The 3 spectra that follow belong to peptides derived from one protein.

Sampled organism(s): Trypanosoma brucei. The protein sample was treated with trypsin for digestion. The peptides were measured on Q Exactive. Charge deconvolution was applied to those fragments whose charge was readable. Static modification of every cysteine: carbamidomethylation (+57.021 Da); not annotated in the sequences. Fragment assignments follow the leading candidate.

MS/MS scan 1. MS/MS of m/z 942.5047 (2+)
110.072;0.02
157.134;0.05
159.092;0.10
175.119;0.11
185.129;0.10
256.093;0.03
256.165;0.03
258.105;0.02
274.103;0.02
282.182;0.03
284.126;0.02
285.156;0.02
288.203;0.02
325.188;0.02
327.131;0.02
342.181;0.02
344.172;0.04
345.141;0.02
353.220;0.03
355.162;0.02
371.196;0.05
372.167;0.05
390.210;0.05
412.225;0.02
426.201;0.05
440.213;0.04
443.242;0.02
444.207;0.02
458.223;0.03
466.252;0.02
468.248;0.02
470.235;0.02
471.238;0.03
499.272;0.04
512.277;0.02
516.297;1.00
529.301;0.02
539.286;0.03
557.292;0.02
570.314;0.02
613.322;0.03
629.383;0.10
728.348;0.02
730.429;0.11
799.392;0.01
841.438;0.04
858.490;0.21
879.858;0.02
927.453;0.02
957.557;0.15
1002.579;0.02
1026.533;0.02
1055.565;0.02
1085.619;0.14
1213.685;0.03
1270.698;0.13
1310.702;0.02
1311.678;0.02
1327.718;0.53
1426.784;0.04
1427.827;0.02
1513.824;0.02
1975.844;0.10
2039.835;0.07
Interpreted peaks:
175.119 → y1
288.203 → y2
516.297 → y4
629.383 → y5
730.429 → y6
858.490 → y7
957.557 → y8
1085.619 → y9
1213.685 → y10
1270.698 → y11
1327.718 → y12
1426.784 → y13
1513.824 → y14
185.129 → b2
256.165 → b3
371.196 → b4
458.223 → b5
557.292 → b6
799.392 → b9
927.453 → b10
1026.533 → b11
499.272 → y4-NH3
1310.702 → y12-NH3
841.438 → y16-H2O^2
440.213 → b5-H2O
539.286 → b6-H2O
157.134 → a2
529.301 → a6
256.093 → internal ADS-H2O
274.103 → internal ADS
342.181 → internal VGGQ
345.141 → internal AADS
Top hit: LAADSVGGQQVQTIPMIR
Probability correct: 0.99

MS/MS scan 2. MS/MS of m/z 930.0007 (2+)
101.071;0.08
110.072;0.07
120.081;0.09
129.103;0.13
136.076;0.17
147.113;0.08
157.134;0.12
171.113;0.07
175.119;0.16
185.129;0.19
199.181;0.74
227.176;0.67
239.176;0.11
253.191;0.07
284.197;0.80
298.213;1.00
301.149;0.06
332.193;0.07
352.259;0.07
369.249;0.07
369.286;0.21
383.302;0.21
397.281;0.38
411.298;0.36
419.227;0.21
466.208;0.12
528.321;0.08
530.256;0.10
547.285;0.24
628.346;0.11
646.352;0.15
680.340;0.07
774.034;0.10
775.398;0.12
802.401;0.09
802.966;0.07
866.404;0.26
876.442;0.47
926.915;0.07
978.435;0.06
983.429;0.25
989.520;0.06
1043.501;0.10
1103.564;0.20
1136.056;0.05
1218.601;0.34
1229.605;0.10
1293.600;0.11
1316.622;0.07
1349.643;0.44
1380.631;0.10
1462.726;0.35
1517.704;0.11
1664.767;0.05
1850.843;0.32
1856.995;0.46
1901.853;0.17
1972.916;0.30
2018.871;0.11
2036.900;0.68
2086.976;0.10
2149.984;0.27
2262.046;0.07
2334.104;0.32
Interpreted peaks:
147.113 → y1
332.193 → y3
419.227 → y4
547.285 → y5
646.352 → y6
775.398 → y7
876.442 → y8
989.520 → y9
1103.564 → y10
1218.601 → y11
1349.643 → y12
1462.726 → y13
171.113 → b2
284.197 → b3
397.281 → b4
129.103 → y1-H2O
530.256 → y5-NH3
628.346 → y6-H2O
369.286 → a4
101.071 → imm Q
Top hit: IGIILMDNITEVQSGQK
Probability correct: 0.99

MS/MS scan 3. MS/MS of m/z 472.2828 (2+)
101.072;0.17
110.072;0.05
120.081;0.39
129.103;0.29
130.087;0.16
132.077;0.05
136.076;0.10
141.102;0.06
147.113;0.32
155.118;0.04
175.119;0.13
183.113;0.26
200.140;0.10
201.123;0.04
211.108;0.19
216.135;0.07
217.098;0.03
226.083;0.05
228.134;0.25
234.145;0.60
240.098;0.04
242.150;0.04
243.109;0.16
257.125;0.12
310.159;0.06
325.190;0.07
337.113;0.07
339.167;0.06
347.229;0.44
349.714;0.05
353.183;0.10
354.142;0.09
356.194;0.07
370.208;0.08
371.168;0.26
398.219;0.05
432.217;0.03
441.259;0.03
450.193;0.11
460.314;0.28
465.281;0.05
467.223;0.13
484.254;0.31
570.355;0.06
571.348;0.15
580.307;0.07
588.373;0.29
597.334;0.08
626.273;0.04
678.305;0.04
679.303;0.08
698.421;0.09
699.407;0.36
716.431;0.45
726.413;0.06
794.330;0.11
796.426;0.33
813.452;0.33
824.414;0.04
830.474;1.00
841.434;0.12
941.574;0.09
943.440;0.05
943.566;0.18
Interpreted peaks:
147.113 → y1
234.145 → y2
347.229 → y3
460.314 → y4
588.373 → y5
716.431 → y6
830.474 → y7
228.134 → b2
356.194 → b3
484.254 → b4
597.334 → b5
129.103 → y1-H2O
130.087 → y1-NH3
216.135 → y2-H2O
571.348 → y5-NH3
698.421 → y6-H2O
699.407 → y6-NH3
349.714 → y6-H2O^2
813.452 → y7-NH3
211.108 → b2-NH3
339.167 → b3-NH3
467.223 → b4-NH3
580.307 → b5-NH3
200.140 → a2
183.113 → internal LS-H2O
201.123 → internal LS
242.150 → internal QI
243.109 → internal NQ
257.125 → internal QQ
370.208 → internal QQI
371.168 → internal NQQ
101.072 → imm Q
Top hit: INQQILSK
Probability correct: 0.99

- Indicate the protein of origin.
  ATP synthase subunit alpha, mitochondrial (Tb427.07.7420, Q9GS23).

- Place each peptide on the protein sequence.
  IGIILMDNITEVQSGQK (103-119), INQQILSK (226-233), LAADSVGGQQVQTIPMIR (437-454).

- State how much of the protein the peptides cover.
  43 of its 584 residues (7%).